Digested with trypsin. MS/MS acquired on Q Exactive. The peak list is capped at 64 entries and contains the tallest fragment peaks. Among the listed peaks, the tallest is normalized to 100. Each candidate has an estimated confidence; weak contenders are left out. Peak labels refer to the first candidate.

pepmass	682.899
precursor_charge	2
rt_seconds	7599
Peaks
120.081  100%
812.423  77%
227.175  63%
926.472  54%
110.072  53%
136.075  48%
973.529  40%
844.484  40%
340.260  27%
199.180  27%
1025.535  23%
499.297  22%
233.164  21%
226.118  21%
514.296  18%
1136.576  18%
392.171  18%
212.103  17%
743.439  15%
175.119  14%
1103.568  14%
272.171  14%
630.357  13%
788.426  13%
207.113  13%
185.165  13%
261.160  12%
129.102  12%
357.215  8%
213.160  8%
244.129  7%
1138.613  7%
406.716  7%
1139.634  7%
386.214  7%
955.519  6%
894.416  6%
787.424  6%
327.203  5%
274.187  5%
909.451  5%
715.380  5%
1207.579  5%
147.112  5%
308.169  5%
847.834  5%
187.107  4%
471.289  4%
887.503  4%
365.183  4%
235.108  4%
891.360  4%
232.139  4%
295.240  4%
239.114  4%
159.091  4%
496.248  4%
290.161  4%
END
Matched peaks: {"175.119": "y1 +R", "272.171": "y2 +P", "386.214": "y3 +N", "499.297": "y4 +I", "812.423": "y7 +PTD", "406.716": "y7++", "926.472": "y8 +N", "1025.535": "y9 +V", "1138.613": "y10 +L", "227.175": "b2 +LL", "340.260": "b3 +L", "199.180": "a2", "327.203": "internal LVN"}
Possible peptides:
  LLLVNPTDINPR: 0.99
Calculated monoisotopic mass: 1363.7823 Da; Share of listed intensity explained: 36%; Cleavages seen: 8 of 11; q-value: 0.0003; Observed mass: 1363.783 Da; Order not shown by the fragments: P6-D8